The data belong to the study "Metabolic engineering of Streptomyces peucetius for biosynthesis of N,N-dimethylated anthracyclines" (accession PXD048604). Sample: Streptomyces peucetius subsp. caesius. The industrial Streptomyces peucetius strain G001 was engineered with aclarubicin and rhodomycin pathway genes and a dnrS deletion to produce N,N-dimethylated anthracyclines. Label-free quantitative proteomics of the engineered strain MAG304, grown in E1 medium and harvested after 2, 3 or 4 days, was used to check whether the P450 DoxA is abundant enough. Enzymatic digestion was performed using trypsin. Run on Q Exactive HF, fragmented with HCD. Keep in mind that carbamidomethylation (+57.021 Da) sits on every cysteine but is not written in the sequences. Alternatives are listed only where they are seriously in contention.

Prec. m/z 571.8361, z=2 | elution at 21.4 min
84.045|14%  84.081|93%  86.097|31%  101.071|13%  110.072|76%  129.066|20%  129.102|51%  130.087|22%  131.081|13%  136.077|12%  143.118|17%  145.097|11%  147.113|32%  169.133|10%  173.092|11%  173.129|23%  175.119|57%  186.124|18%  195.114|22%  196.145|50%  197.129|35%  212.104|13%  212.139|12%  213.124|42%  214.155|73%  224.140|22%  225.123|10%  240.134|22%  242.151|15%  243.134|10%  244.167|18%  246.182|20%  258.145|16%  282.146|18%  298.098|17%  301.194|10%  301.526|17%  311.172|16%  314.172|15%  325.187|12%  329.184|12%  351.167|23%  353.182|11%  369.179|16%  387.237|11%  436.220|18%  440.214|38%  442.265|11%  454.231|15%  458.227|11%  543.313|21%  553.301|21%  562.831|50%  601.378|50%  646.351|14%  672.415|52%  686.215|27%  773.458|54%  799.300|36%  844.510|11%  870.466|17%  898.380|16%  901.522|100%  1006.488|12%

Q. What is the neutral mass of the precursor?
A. Mass (neutral) 1141.658 Da, computed as (m/z − 1.00728) × 2.

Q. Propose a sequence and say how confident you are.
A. QIGATAGGAIKR
Certainty: probable
Next best: QIGATAGAAVKR - unlikely

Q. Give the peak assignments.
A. 84.045 [immonium Q-NH3], 84.081 [immonium K-NH3], 86.097 [immonium L/I], 101.071 [a1+], 175.119 [y1+], 214.155 [a2+], 224.140 [b2-H2O+], 225.123 [b2-NH3+], 242.151 [b2+], 282.146 [b3-NH3+], 301.194 [y6++], 353.182 [b4-NH3+], 387.237 [y8++], 442.265 [y10-H2O++], 454.231 [b5-NH3+], 562.831 [prec-H2O++], 601.378 [y6+], 672.415 [y7+], 773.458 [y8+], 844.510 [y9+], 901.522 [y10+]

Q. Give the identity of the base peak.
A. The identity of the m/z 901.522 peak is y10+: the last 10 residues (GATAGGAIKR), charge 1+.

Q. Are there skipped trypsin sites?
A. Yes, 1: after K11.